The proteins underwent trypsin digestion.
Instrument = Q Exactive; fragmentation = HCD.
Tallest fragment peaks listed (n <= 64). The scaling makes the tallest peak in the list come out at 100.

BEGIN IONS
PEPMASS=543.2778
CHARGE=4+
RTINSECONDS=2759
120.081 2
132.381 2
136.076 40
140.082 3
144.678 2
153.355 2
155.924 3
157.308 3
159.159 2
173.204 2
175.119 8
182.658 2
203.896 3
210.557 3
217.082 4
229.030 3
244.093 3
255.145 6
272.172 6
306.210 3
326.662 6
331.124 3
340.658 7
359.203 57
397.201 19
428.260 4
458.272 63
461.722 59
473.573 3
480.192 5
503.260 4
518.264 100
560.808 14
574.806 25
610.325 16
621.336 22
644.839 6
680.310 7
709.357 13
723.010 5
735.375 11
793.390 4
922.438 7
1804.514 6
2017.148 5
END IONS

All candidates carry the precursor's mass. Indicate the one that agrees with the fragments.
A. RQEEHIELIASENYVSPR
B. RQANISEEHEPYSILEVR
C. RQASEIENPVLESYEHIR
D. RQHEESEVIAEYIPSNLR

Candidate A, RQEEHIELIASENYVSPR.

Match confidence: 0.99
Fragment annotation: b8^2 at 518.26, y4 at 458.27, b7^2 at 461.72, y3 at 359.20, Imm-Y at 136.08, b9^2 at 574.81, y5 at 621.34, b6^2 at 397.20, b10^2 at 610.33, b12-H2O^2 at 709.36, y6 at 735.38, y1 at 175.12, b5^2 at 340.66, b7 at 922.44, b5 at 680.31, y2-NH3 at 255.15, b11-H2O^2 at 644.84, y2 at 272.17, b6 at 793.39, internal SE at 217.08, internal SEN at 331.12, internal EN at 244.09